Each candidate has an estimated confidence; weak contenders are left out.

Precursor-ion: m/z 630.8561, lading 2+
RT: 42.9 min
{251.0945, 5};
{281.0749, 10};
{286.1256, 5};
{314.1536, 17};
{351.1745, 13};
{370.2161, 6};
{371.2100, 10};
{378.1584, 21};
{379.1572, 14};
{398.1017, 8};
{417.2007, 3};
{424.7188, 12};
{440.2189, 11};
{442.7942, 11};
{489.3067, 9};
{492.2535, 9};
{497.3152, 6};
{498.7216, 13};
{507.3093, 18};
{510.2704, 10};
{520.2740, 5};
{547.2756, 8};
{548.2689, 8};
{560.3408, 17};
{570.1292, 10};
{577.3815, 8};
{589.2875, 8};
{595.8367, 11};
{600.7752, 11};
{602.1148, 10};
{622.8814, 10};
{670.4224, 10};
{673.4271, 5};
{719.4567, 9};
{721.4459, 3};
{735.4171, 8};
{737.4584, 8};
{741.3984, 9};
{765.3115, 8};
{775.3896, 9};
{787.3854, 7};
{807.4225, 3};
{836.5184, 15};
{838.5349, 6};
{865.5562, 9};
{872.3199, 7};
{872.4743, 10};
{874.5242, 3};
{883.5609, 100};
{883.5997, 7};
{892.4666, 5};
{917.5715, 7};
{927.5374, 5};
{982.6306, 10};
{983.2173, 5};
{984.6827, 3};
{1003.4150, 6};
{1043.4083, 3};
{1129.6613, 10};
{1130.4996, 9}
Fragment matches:
883.5609: y8
378.1584: b3
560.3408: y5
314.1536: b3-CH4SO
1129.6613: y10
982.6306: y9
865.5562: y8-H2O
489.3067: y4
673.4271: y6
Proposed peptides:
* MM[Oxidation]VPLLATQLK	fair
* M[Oxidation]MVPLLATQLK	speculative
Same sequence; the site is what is uncertain.
Measured neutral mass: 1259.698 Da

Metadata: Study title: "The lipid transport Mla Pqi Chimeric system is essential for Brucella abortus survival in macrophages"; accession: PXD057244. Species sampled: Brucella abortus. The sample: material: cell lysate; extract: Strep-tag affinity pull-down of MpcA (MagStrep XT beads). Cleaved with trypsin. MS instrument: timsTOF Pro.